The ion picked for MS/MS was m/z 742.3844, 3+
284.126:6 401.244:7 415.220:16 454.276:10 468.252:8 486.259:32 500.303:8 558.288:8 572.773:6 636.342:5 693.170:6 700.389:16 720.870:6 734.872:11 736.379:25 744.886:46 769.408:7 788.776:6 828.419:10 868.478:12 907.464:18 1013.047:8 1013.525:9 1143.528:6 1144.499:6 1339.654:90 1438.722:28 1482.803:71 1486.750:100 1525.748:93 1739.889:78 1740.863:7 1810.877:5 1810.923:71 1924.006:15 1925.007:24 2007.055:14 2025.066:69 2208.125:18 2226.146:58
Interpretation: AETLAK(hib)SVPVEGESEHVSAAK (40%)
Peak identities:
284.126 6 b3-H2O
401.244 7 n/a
415.220 16 b4
454.276 10 n/a
468.252 8 b5-H2O
486.259 32 b5
500.303 8 n/a
558.288 8 n/a
572.773 6 n/a
636.342 5 n/a
693.170 6 n/a
700.389 16 b6
720.870 6 n/a
734.872 11 n/a
736.379 25 precursor-H2O 3+
744.886 46 n/a
769.408 7 b7-H2O
788.776 6 n/a
828.419 10 y8
868.478 12 b8-H2O
907.464 18 n/a
1013.047 8 n/a
1013.525 9 n/a
1143.528 6 y11
1144.499 6 n/a
1339.654 90 y13
1438.722 28 y14
1482.803 71 n/a
1486.750 100 n/a
1525.748 93 y15
1739.889 78 y16
1740.863 7 n/a
1810.877 5 n/a
1810.923 71 y17
1924.006 15 y18
1925.007 24 y18 M+1
2007.055 14 y19-H2O
2025.066 69 y19
2208.125 18 n/a
2226.146 58 n/a

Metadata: The sample comes from Mus musculus. Conditions of this sample: material: kidney. The peptides result from digestion with trypsin. Tandem mass spectra were obtained on timsTOF Pro. Fragment peaks have been charge-reduced to 1+ wherever their charge could be determined.